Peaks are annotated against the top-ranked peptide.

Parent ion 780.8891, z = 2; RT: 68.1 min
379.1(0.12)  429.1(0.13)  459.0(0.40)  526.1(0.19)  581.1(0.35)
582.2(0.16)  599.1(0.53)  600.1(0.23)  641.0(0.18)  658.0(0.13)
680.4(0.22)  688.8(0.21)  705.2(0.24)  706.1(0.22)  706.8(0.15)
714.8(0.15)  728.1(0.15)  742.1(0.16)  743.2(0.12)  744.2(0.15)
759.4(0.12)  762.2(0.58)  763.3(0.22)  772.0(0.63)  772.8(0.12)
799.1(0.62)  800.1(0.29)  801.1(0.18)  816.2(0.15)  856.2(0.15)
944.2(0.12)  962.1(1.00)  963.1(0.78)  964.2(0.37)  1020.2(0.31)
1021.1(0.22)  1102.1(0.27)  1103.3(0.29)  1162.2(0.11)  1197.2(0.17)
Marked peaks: 379.1 -> y3 | 526.1 -> y4 | 641.0 -> y5 | 742.1 -> y6 | 799.1 -> y7 | 962.1 -> y8 | 1162.2 -> y10 | 688.8 -> y12^2+ | 599.1 -> b6 | 762.2 -> b7 | 944.2 -> y8-H2O | 581.1 -> b6-H2O | 744.2 -> b7-H2O | 772.0 -> parent-H2O^2+ | 582.2 -> b6-H2O M+1 | 600.1 -> b6 M+1 | 763.3 -> b7 M+1 | 800.1 -> y7 M+1 | 963.1 -> y8 M+1
Peptide call: ALVDTVYGTDFGFR
Estimated probability: 99%
PTMs: none | Theoretical neutral mass: 1559.7620 Da | Explained intensity: 61% | Bond coverage: 8 of 13

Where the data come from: Proteins were digested with trypsin. Peptide fragmentation: CID. MS2 resolution: low (0.5 m/z tolerance).